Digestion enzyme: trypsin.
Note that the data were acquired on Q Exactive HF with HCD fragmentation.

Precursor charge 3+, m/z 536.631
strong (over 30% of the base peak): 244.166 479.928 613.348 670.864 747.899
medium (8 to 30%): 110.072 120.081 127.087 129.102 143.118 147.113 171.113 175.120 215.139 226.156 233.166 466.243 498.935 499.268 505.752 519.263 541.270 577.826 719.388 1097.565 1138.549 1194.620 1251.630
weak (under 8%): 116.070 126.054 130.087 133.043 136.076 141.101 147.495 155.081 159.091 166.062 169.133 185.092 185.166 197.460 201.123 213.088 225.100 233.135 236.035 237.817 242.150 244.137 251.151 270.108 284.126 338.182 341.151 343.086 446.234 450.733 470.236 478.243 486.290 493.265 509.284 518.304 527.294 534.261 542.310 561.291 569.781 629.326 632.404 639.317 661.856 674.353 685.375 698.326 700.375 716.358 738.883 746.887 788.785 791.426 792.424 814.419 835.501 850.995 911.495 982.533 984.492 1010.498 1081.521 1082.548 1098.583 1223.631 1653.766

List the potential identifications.
LGPDAALRDEAAALPK
Conf.: firm

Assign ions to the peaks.
147.113 → y(1)+
244.166 → y(2)+
542.310 → y(10)++
577.826 → y(11)++
613.348 → y(12)++
670.864 → y(13)++
719.388 → y(14)++
479.928 → y(14)+++
747.899 → y(15)++
498.935 → y(15)+++
171.113 → b(2)+
1251.630 → b(13)+
129.102 → y(1)-H2O+
130.087 → y(1)-NH3+
226.156 → y(2)-H2O+
661.856 → y(13)-H2O++
446.234 → b(9)-H2O++
674.353 → b(14)-NH3++
143.118 → a(2)+
1223.631 → a(13)+
127.087 → int(GP-CO)
155.081 → int(GP)
185.092 → int(PD-CO)
213.088 → int(PD)
270.108 → int(GPD)
284.126 → int(PDA)
499.268 → y(15)+++ isotope